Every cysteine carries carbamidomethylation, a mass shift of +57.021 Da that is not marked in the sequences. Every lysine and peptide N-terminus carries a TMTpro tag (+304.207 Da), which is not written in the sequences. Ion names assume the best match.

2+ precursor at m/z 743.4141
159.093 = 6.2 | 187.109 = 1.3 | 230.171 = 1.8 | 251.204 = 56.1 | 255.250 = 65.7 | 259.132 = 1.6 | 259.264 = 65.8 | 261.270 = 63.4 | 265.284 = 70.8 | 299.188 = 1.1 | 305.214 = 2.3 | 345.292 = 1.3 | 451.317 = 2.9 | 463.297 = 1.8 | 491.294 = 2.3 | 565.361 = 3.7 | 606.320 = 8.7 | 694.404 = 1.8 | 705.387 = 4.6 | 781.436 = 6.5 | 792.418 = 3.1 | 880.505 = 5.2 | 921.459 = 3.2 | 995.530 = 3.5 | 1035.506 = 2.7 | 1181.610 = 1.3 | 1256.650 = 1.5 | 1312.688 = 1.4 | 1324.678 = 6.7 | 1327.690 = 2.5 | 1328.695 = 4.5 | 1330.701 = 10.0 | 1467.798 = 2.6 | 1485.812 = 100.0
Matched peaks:
| m/z | ion |
|---|---|
| 451.317 | y1 +K |
| 565.361 | y2 +N |
| 694.404 | y3 +E |
| 781.436 | y4 +S |
| 880.505 | y5 +V |
| 995.530 | y6 +D |
| 491.294 | b1 +W |
| 606.320 | b2 +D |
| 705.387 | b3 +V |
| 792.418 | b4 +S |
| 921.459 | b5 +E |
| 1035.506 | b6 +N |
| 463.297 | a1 |
| 1485.812 | precursor |
| 159.093 | Imm-W |
| 305.214 | whole tag |
Best candidate: WDVSENK, 90%
Modified residues: only the fixed ones
Molecular formula: C54[13C]14H106N12[15N]4O20
Order taken from the database: none

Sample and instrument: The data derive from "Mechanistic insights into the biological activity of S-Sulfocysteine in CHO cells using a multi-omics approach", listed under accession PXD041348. The sample is from Cricetulus griseus. Recorded for this sample: run type: fraction series; strain: CHO-K1 GS; material: cells; extract: tryptic peptides, high pH reversed-phase fraction; fraction: fraction 3. Enzymatic digestion was performed using trypsin. Which instrument? timsTOF Pro.